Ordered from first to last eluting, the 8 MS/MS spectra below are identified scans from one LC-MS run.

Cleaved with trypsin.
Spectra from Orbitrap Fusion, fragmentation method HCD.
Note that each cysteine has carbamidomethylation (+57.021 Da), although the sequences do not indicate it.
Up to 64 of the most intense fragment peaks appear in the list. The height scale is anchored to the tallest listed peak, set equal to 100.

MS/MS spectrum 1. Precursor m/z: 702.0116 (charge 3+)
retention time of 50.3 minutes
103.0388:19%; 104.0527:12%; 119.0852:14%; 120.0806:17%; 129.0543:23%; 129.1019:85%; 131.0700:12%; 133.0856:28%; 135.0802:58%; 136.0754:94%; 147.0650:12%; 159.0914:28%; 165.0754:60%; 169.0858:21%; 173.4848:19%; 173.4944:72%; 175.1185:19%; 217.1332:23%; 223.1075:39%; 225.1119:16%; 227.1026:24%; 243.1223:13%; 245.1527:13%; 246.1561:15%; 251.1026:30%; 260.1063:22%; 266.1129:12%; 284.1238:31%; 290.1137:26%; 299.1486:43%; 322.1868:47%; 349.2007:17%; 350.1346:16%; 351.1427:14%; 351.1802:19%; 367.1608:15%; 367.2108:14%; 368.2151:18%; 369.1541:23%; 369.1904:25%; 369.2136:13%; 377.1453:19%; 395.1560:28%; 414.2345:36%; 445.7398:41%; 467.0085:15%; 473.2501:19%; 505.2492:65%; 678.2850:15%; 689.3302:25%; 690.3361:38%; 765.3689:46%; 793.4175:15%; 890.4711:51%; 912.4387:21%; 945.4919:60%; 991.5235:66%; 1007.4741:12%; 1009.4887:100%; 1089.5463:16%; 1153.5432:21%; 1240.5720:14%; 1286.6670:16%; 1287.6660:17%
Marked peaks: 175.12 is y1, 322.19 is y2, 793.42 is y6, 890.47 is y7, 445.74 is y7^2, 1286.67 is y11, 260.11 is b2, 104.05 is imm. M, 120.08 is imm. F, 159.09 is imm. W, 1287.67 is y11+i
Likeliest peptide: MQEDWKPADIPEVKDFR
Confidence: 0.90
Other contenders: n/a
Mods: none
Molecular formula: C94H142N24O29S
Explained intensity: 15%
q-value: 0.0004

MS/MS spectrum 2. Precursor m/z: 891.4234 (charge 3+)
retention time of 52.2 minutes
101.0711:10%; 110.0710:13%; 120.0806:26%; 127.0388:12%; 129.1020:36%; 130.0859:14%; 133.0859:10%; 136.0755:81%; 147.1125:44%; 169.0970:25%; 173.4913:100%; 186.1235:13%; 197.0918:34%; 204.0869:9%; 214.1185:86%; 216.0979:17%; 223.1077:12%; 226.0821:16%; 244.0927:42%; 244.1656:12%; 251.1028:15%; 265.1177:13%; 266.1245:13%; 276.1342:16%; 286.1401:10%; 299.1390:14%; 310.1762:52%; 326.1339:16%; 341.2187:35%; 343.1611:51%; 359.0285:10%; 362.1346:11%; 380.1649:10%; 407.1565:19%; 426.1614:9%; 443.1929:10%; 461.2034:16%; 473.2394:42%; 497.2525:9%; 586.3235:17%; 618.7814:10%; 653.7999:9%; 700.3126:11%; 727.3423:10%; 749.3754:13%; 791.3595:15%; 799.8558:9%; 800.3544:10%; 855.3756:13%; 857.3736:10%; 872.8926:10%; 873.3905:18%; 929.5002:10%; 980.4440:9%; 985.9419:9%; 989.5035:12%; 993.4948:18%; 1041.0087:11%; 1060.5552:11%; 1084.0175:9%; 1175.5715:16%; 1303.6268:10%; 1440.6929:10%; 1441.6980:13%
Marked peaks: 147.11 is y1, 310.18 is y2, 473.24 is y3, 586.32 is y4, 989.50 is y8, 1060.56 is y9, 1175.57 is y10, 1303.63 is y11, 1440.69 is y12, 1084.02 is y18^2, 214.12 is b2, 343.16 is b3, 129.10 is y1-H2O, 130.09 is y1-NH3, 197.09 is b2-NH3, 326.13 is b3-NH3, 186.12 is a2, 216.10 is NE-CO internal, 223.11 is YS-CO internal, 226.08 is NE-H2O internal, 244.09 is NE internal, 251.10 is YS internal, 266.12 is HQ internal, 276.13 is FQ internal, 380.16 is NHQ internal, 407.16 is NEY internal, 101.07 is imm. Q, 110.07 is imm. H, 120.08 is imm. F, 136.08 is imm. Y, 1441.70 is y12+i
Likeliest peptide: VNEYSFLNHQHQDAGAFQIYYK
Confidence: 0.99
Other contenders: n/a
Mods: none
Molecular formula: C123H170N32O36
Explained intensity: 61%
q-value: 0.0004

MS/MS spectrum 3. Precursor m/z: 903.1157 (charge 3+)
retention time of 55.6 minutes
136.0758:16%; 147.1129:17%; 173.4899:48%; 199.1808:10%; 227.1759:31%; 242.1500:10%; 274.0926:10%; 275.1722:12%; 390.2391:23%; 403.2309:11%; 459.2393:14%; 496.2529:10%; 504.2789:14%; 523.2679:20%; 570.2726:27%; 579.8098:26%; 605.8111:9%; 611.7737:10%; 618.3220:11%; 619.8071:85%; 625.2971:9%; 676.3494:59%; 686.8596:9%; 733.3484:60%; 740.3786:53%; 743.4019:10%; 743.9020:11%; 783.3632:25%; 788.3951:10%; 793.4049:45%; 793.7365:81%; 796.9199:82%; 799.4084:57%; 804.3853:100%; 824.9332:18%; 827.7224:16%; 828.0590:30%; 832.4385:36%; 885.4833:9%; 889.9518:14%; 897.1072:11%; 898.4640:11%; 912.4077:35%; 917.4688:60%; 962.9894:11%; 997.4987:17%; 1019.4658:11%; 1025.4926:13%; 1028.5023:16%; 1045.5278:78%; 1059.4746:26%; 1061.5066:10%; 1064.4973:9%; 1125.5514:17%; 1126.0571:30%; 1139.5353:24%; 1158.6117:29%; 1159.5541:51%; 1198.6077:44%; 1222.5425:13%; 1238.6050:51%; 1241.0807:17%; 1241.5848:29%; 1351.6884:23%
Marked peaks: 496.25 is y4, 625.30 is y5, 783.36 is y7, 912.41 is y8, 1059.47 is y9, 1222.54 is y10, 611.77 is y10^2, 1159.55 is y22^2, 1241.08 is y23^2, 827.72 is y23^3, 227.18 is b2, 390.24 is b3, 686.86 is b14^2, 743.40 is b15^2, 824.93 is b16^2, 898.46 is b17^2, 962.99 is b18^2, 889.95 is b17-NH3^2, 1126.06 is b22-H2O^2, 199.18 is a2, 897.11 is precursor-H2O^3, 242.15 is GAL internal, 136.08 is imm. Y, 743.90 is b15^2+i, 828.06 is y23^3+i, 1241.58 is y23^2+i
Likeliest peptide: ILYPALSAKGDDGALYFEGTEGTYR
Confidence: 0.90
Other contenders: n/a
Mods: none
Molecular formula: C123H183N29O40
Explained intensity: 27%
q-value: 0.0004

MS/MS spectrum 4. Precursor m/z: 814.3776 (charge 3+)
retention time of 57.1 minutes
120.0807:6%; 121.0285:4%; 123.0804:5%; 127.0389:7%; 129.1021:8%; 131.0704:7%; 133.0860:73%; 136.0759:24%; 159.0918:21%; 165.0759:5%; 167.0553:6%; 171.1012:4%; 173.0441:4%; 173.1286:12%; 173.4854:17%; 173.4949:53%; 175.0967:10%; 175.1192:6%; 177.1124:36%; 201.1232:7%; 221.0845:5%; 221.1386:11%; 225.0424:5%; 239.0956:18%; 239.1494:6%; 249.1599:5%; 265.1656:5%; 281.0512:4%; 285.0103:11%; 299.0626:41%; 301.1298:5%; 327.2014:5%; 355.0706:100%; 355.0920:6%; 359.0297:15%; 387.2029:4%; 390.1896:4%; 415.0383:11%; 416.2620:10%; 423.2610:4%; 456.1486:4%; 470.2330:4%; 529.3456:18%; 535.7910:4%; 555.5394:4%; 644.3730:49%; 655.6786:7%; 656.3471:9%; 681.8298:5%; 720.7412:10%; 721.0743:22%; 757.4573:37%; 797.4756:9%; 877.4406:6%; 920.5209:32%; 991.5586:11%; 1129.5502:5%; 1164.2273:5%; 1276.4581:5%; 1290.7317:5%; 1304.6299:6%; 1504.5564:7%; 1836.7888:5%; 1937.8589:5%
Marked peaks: 175.12 is y1, 416.26 is y3, 529.35 is y4, 644.37 is y5, 757.46 is y6, 920.52 is y7, 991.56 is y8, 201.12 is b2, 387.20 is b3, 1504.56 is b14-NH3, 173.13 is a2, 136.08 is imm. Y, 159.09 is imm. W
Likeliest peptide: SLWNGDTGECTDNAYIDIQLR
Confidence: 0.90
Other contenders: n/a
Mods: only the fixed ones
Molecular formula: C103H157N29O38S
Explained intensity: 28%
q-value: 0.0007
Protein: Kininogen-1 (KNG1, P01042)

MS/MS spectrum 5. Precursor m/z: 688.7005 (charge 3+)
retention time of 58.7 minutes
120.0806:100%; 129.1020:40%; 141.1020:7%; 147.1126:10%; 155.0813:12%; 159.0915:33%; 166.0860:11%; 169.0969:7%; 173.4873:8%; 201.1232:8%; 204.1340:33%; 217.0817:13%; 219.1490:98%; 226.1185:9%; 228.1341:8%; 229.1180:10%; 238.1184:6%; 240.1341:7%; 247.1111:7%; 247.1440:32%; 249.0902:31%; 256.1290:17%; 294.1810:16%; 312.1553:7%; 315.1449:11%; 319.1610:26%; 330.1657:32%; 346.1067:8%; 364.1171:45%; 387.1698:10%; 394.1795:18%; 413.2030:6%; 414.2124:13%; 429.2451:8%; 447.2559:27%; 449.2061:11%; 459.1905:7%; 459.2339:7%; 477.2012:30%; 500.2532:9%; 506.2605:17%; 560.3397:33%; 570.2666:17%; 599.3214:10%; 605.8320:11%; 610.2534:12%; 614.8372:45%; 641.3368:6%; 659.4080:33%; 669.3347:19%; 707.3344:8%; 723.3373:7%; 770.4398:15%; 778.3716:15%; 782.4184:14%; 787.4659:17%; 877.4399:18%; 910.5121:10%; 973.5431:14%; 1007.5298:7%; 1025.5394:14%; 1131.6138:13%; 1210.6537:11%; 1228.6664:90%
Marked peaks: 147.11 is y1, 204.13 is y2, 319.16 is y3, 447.26 is y4, 560.34 is y5, 659.41 is y6, 787.47 is y7, 973.54 is y8, 1131.61 is y10, 1228.67 is y11, 614.84 is y11^2, 247.14 is b2, 394.18 is b3, 610.25 is b5, 723.34 is b6, 129.10 is y1-H2O, 429.25 is y4-H2O, 770.44 is y7-NH3, 1210.65 is y11-H2O, 605.83 is y11-H2O^2, 219.15 is a2, 155.08 is PG internal, 201.12 is DL-CO internal, 217.08 is TD internal, 228.13 is QV internal, 229.12 is DL internal, 238.12 is PGT-H2O internal, 247.11 is VM[Oxidation] internal, 249.09 is M[Oxidation]T internal, 256.13 is PGT internal, 312.16 is TDL-H2O internal, 315.14 is WQ internal, 330.17 is TDL internal, 346.11 is M[Oxidation]TD-H2O internal, 364.12 is M[Oxidation]TD internal, 414.21 is WQV internal, 477.20 is M[Oxidation]TDL internal, 570.27 is PGTWQ internal, 669.33 is PGTWQV internal, 120.08 is imm. F, 159.09 is imm. W
Likeliest peptide: FVM[Oxidation]TDLLPGTWQVLKDGK
Confidence: 0.99
Other contenders: n/a
Mods: oxidation on M3
Molecular formula: C95H150N22O27S
Explained intensity: 81%
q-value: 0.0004
Probable co-eluting peptide: VPAAM[Oxidation]IVFDKVVASNPDFK/3 at m/z 688.70, with 294.18 is y2, 506.26 is y4, 599.32 is b6, 707.33 is y6, 778.37 is y7, 877.44 is y8

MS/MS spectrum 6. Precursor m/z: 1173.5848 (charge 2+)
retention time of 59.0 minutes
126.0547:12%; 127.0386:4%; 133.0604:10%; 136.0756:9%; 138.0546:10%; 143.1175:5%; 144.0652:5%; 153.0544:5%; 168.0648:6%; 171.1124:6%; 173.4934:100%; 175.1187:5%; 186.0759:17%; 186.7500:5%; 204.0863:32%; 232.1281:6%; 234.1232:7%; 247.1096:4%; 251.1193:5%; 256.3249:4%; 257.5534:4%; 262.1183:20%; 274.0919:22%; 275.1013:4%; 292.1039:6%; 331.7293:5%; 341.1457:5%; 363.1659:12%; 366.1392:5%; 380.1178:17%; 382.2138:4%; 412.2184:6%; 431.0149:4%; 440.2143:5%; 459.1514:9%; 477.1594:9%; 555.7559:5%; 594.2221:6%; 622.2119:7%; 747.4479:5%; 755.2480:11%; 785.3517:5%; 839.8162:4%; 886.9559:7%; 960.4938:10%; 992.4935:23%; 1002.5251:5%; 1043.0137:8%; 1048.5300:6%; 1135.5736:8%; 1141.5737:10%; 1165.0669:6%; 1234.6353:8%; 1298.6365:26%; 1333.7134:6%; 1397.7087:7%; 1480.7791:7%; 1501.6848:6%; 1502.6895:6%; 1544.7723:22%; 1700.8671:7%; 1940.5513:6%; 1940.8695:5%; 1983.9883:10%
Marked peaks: 175.12 is y1, 747.45 is y6, 1135.57 is y10, 1298.64 is y11, 1397.71 is y12, 1544.77 is y13, 1700.87 is y15, 1983.99 is y18, 992.49 is y18^2, 1043.01 is y19^2, 262.12 is b2, 363.17 is b3, 1234.64 is y11-CH4SO, 1333.71 is y12-CH4SO, 1480.78 is y13-CH4SO, 960.49 is y18-CH4SO^2, 785.35 is b8-NH3, 234.12 is a2, 1141.57 is precursor-CH4SO^2, 1165.07 is precursor-NH3^2, 341.15 is PDAG internal, 440.21 is PDAGV internal, 136.08 is imm. Y
Likeliest peptide: NFTPDAGVFVYSGDEAIM[Oxidation]KLR
Confidence: 0.90
Other contenders: n/a
Mods: oxidation on M18
Molecular formula: C105H160N26O33S
Explained intensity: 36%
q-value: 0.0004

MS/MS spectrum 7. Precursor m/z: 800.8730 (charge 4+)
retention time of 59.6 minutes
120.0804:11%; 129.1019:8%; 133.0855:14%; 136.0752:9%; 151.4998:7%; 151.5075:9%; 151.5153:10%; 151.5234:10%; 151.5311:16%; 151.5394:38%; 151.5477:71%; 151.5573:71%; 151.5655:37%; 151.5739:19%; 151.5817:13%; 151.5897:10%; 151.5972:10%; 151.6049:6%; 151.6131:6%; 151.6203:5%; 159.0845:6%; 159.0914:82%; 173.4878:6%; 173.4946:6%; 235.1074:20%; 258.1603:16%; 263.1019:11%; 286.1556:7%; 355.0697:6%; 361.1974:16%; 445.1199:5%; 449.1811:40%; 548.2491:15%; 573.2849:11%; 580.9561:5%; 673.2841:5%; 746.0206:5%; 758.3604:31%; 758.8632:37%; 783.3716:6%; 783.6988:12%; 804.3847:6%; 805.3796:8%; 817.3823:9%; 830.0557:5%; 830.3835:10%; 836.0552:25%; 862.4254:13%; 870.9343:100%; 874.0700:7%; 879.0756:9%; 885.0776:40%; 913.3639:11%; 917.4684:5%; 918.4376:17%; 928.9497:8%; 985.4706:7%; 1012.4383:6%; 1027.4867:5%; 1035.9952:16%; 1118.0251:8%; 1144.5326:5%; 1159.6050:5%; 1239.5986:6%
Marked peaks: 361.20 is y2, 573.28 is y9^2, 758.36 is y13^2, 870.93 is y15^2, 580.96 is y15^3, 985.47 is y17^2, 1036.00 is y18^2, 783.37 is y20^3, 836.06 is y22^3, 885.08 is y23^3, 263.10 is b2, 449.18 is b3, 548.25 is b4, 862.43 is y15-NH3^2, 1027.49 is y18-NH3^2, 235.11 is a2, 258.16 is WV-CO internal, 286.16 is WV internal, 120.08 is imm. F, 136.08 is imm. Y, 159.09 is imm. W, 758.86 is y13^2+i, 783.70 is y20^3+i
Likeliest peptide: DFWVFGTNYTNDPKPGTDEALERGEWR
Confidence: 0.90
Other contenders: n/a
Mods: none
Molecular formula: C144H202N38O46
Explained intensity: 50%
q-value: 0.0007

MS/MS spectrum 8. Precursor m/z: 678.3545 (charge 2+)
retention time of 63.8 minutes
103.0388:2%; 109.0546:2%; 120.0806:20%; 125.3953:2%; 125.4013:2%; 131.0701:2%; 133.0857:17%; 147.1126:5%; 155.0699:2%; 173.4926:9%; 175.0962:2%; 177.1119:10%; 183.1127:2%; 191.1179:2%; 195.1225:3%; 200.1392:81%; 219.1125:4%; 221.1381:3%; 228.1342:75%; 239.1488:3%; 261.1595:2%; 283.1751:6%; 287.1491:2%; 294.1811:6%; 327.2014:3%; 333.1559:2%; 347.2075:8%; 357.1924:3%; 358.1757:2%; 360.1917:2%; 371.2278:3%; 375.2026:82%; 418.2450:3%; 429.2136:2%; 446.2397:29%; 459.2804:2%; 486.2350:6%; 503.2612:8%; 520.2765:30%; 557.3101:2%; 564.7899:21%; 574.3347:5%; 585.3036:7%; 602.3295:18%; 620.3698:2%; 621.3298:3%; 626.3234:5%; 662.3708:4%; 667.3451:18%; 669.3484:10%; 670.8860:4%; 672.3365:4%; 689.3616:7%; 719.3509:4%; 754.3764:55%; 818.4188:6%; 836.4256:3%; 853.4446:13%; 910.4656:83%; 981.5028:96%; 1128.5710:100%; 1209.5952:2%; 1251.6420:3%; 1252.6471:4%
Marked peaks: 147.11 is y1, 294.18 is y2, 520.28 is y4, 667.35 is y5, 754.38 is y6, 853.44 is y7, 910.47 is y8, 981.50 is y9, 1128.57 is y10, 564.79 is y10^2, 621.33 is y11^2, 228.13 is b2, 375.20 is b3, 446.24 is b4, 503.26 is b5, 602.33 is b6, 689.36 is b7, 836.43 is b8, 1209.60 is b11, 357.19 is b3-H2O, 358.18 is b3-NH3, 429.21 is b4-NH3, 486.24 is b5-NH3, 585.30 is b6-NH3, 672.34 is b7-NH3, 818.42 is b8-H2O, 200.14 is a2, 347.21 is a3, 418.25 is a4, 574.33 is a6, 669.35 is precursor-H2O^2, 191.12 is FA-CO internal, 219.11 is FA internal, 261.16 is LF internal, 120.08 is imm. F
Likeliest peptide: NLFAGVSFPEFK
Confidence: 0.99
Other contenders: n/a
Mods: none
Molecular formula: C66H94N14O17
Explained intensity: 88%
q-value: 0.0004